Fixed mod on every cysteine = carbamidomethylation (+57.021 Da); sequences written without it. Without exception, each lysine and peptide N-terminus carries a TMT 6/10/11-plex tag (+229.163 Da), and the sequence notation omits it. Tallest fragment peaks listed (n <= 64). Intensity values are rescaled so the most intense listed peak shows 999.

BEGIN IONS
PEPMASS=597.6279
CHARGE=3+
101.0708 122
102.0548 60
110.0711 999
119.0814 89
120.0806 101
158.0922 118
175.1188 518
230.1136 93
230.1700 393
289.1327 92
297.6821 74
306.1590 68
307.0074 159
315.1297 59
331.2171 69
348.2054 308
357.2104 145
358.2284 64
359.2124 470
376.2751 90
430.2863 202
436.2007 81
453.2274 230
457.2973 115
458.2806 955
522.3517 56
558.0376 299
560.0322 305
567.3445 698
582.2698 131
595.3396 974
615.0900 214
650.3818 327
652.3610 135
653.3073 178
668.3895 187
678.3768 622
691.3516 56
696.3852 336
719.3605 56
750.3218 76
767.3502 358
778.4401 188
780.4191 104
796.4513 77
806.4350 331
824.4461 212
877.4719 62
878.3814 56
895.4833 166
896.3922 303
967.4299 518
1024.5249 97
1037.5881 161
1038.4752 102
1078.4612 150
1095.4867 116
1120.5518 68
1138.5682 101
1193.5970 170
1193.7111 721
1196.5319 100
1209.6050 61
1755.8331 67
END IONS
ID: EVHTQAENAEFMR
Match probability: 0.99
Alternative assignments: none
Monoisotopic mass: 1789.8620 Da; Error: -0.1 ppm; Explained intensity: 73%; Source protein: Heme oxygenase 1 (HMOX1, P09601); Protein positions: 23-35; Order not fixed by the main ion series: none
Annotation: 101.0708 -> imm. Q; 102.0548 -> imm. E; 110.0711 -> imm. H; 120.0806 -> imm. F; 158.0922 -> y1-NH3; 175.1188 -> y1; 230.1136 -> int. TQ; 230.1700 -> intact tag; 289.1327 -> y2-NH3; 306.1590 -> y2; 315.1297 -> int. AEN; 331.2171 -> a1; 359.2124 -> b1; 430.2863 -> a2; 436.2007 -> y3-NH3; 453.2274 -> y3; 458.2806 -> b2; 567.3445 -> a3; 582.2698 -> y4; 595.3396 -> b3; 653.3073 -> y5; 668.3895 -> a4; 678.3768 -> b4-H2O; 696.3852 -> b4; 750.3218 -> y6-NH3; 767.3502 -> y6; 796.4513 -> a5; 806.4350 -> b5-H2O; 824.4461 -> b5; 877.4719 -> b6-H2O; 878.3814 -> y7-H2O; 895.4833 -> b6; 896.3922 -> y7; 967.4299 -> y8; 1024.5249 -> b7; 1078.4612 -> y9-NH3; 1095.4867 -> y9; 1120.5518 -> b8-H2O; 1138.5682 -> b8; 1196.5319 -> y10; 1209.6050 -> b9

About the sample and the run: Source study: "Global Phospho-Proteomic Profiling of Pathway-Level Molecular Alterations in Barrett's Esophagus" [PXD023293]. The sample was prepared from Homo sapiens. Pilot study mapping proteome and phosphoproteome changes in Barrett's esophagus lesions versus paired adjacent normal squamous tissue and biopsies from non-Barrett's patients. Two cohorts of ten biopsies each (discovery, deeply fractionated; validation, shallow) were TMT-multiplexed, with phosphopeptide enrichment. Conditions of this sample: material: esophageal biopsy; multiplexed: Barrett's esophagus, paired adjacent normal and non-Barrett's control biopsies. The enzyme used for digestion was trypsin. Instrument of acquisition: Q Exactive HF-X. Fragment m/z values are singly charged equivalents where a charge could be assigned, and as recorded otherwise.